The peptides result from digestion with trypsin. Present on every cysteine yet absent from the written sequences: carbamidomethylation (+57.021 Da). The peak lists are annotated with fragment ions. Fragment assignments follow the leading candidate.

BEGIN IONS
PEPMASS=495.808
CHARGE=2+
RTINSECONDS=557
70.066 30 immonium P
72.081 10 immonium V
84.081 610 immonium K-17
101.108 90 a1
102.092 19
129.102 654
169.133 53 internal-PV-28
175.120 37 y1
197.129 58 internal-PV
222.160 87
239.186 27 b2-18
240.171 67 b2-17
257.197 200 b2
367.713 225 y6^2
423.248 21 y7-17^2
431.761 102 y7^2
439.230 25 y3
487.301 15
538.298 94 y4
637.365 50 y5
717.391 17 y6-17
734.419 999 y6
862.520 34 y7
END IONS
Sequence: KKPVVYTR
Assignment confidence: confident, 99%
Elemental formula: C46H79N13O11
Calculated mass: 989.6022 Da
Matched intensity: 78%
Bonds covered: 6 of 7
Protein's organism: Homo sapiens
Measured neutral mass: 989.601 Da